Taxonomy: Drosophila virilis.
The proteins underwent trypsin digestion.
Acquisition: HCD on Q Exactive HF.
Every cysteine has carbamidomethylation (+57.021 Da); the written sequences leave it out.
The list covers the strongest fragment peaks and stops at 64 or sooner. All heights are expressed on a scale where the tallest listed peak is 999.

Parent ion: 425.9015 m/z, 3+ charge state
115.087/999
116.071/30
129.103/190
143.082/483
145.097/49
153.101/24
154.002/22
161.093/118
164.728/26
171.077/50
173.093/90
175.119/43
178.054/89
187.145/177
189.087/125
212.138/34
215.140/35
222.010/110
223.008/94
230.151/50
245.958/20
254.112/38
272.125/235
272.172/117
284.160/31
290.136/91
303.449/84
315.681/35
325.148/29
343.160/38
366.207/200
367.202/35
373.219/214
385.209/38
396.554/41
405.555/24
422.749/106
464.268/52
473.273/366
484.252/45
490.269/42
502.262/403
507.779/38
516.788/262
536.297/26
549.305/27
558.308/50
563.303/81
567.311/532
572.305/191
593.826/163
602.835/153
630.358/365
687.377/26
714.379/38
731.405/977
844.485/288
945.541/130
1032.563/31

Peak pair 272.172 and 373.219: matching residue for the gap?
gap=101.047; residue=threonine (T); residue mass=101.048

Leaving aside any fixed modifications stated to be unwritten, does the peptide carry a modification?
Negative.

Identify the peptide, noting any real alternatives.
AATSTITKETPR
How sure: very high, 99%

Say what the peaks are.
175.119 (y1+); 272.172 (y2+); 373.219 (y3+); 502.262 (y4+); 630.358 (y5+); 315.681 (y5++); 731.405 (y6+); 366.207 (y6++); 844.485 (y7+); 422.749 (y7++); 945.541 (y8+); 473.273 (y8++); 1032.563 (y9+); 516.788 (y9++); 567.311 (y10++); 602.835 (y11++); 143.082 (b2+); 484.252 (y4-H2O+); 714.379 (y6-NH3+); 464.268 (y8-H2O++); 507.779 (y9-H2O++); 558.308 (y10-H2O++); 593.826 (y11-H2O++); 115.087 (a2+); 145.097 (AT-CO internal); 161.093 (TS-CO internal); 171.077 (TS-H2O internal); 173.093 (AT internal); 187.145 (TI-CO internal); 189.087 (TS internal); 212.138 (TK-H2O internal); 215.140 (TI internal); 230.151 (TK internal); 272.125 (TST-H2O internal); 290.136 (TST internal)

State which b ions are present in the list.
b2.

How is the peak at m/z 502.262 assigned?
The ion at m/z 502.262 is y4+, corresponding to the last 4 residues (ETPR), charge 1+.

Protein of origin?
Exosome complex component 10 homolog (Dvir\GJ23053, B4M173), residues 152 to 163.